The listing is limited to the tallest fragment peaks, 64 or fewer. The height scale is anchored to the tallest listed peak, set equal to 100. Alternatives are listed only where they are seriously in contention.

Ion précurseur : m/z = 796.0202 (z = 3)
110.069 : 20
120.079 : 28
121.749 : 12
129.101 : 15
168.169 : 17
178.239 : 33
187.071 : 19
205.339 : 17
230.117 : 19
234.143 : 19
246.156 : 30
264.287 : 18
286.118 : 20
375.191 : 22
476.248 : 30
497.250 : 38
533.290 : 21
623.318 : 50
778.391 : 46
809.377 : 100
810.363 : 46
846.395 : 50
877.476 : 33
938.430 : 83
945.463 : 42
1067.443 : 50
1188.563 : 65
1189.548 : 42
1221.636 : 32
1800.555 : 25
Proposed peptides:
1) (ac)-AFVHWYVGEGMEEGEFTEAR	medium
Peaks accounted for:
110.069 : 20 "Imm-H"
120.079 : 28 "Imm-F"
121.749 : 12 "?"
129.101 : 15 "?"
168.169 : 17 "?"
178.239 : 33 "?"
187.071 : 19 "internal GE"
205.339 : 17 "?"
230.117 : 19 "y4-NH3++"
234.143 : 19 "?"
246.156 : 30 "y2"
264.287 : 18 "?"
286.118 : 20 "?"
375.191 : 22 "?"
476.248 : 30 "y4"
497.250 : 38 "b4"
533.290 : 21 "?"
623.318 : 50 "y5"
778.391 : 46 "?"
809.377 : 100 "y7"
810.363 : 46 "?"
846.395 : 50 "b6"
877.476 : 33 "?"
938.430 : 83 "y8"
945.463 : 42 "b7"
1067.443 : 50 "?"
1188.563 : 65 "b10"
1189.548 : 42 "?"
1221.636 : 32 "?"
1800.555 : 25 "?"

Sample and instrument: Recorded for this sample: organism: Saccharomyces cerevisiae. Cleaved with trypsin. Which fragmentation method? HCD.